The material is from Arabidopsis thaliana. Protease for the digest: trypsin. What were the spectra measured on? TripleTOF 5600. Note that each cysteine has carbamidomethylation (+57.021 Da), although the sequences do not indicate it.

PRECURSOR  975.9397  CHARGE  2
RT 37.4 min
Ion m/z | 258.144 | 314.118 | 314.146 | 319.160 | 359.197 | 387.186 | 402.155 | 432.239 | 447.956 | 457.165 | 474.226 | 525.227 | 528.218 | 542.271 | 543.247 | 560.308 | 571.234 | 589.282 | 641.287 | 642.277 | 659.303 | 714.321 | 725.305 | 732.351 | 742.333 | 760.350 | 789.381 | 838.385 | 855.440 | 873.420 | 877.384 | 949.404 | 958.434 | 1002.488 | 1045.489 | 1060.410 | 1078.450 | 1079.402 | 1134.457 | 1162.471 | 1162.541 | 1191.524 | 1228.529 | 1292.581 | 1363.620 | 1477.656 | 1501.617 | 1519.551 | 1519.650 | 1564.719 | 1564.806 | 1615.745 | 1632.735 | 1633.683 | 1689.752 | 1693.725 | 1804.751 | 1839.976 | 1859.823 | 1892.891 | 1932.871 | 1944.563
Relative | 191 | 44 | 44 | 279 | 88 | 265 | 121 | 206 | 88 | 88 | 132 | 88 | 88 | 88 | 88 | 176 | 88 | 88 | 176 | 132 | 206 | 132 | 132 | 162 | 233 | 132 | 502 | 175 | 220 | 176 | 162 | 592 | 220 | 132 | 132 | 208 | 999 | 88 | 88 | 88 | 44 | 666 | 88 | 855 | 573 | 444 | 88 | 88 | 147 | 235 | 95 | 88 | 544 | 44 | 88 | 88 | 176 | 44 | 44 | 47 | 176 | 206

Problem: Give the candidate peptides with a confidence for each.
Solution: SGIESNATLECGGDQIGDK, 0.99

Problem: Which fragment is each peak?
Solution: 1078.450 y(10); 1292.581 y(12); 1191.524 y(11); 949.404 y(9); 1363.620 y(13); 1632.735 b(16); 789.381 y(8); 1477.656 y(14); 319.160 y(3); 387.186 b(4); 1564.719 y(15); 742.333 b(8)-H2O; 432.239 y(4); 659.303 b(7); 258.144 b(3); 560.308 y(5); 641.287 b(7)-H2O; 873.420 b(9); 1804.751 b(18); 732.351 y(7); 1519.650 b(15); 474.226 b(5); 642.277 b(7)-NH3; 760.350 b(8); 1002.488 b(10); 571.234 b(6)-NH3; 1501.617 b(15)-H2O; 1689.752 b(17); 1693.725 y(16)

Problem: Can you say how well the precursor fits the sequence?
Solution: The m/z calculates to 975.9391, so the error is +0.6 ppm.

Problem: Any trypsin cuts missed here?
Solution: None.

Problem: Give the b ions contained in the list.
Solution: b3, b4, b5, b7, b8, b9, b10, b15, b16, b17 and b18.

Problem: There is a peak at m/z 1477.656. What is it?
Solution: Ion: y(14). m/z: 1477.656. Corresponds to the last 14 residues (NATLECGGDQIGDK), charge 1+.